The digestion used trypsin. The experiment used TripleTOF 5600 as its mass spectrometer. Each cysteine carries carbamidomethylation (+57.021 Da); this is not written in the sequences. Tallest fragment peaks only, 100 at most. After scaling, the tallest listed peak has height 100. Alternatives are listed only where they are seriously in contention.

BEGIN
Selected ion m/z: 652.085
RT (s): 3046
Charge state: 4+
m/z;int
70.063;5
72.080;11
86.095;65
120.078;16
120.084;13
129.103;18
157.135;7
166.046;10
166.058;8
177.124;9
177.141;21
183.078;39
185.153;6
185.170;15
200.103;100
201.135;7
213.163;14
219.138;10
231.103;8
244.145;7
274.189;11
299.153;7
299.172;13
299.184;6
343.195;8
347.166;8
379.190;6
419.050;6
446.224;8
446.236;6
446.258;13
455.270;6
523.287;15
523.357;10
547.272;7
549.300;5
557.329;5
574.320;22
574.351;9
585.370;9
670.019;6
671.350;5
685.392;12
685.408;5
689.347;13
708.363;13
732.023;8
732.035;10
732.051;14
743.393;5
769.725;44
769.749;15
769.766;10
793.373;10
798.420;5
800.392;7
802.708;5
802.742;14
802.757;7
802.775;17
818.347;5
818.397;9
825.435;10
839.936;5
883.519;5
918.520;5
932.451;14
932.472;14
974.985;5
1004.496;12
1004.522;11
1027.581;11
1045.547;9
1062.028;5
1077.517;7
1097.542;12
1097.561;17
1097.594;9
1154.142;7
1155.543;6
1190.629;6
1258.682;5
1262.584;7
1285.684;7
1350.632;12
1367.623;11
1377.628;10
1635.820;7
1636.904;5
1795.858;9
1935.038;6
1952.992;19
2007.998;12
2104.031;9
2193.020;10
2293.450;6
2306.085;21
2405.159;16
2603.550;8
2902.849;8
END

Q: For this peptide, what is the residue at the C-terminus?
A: That is arginine (R).

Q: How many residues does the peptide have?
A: Residues: 24.

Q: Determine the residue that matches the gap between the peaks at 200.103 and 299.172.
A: Difference 99.069, in line with valine (V) (residue mass 99.068).

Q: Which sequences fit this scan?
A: {"AQVLADTLDRATGTFLNEDKSPSR": "99%"}

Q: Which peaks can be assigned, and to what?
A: 70.063 = imm P | 72.080 = imm V | 86.095 = imm L/I | 120.078 = imm F | 183.078 = b_2-NH3+ | 200.103 = b_2+ | 244.145 = y_2-H2O+ | 299.172 = b_3+ | 446.236 = y_4+ | 574.320 = y_5+ | 670.019 = y_18+++ | 671.350 = y_6-H2O+ | 689.347 = y_6+ | 708.363 = y_19+++ | 732.035 = y_20+++ | 769.725 = y_21+++ | 800.392 = y_7-H2O+ | 802.742 = y_22+++ | 818.397 = y_7+ | 839.936 = y_15++ | 932.451 = y_8+ | 1004.496 = y_18++ | 1045.547 = y_9+ | 1062.028 = y_19++ | 1097.542 = y_20++ | 2007.998 = y_18+

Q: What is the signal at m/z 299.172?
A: That's b_3+ at m/z 299.172, in other words the first 3 residues (AQV), charge 1+.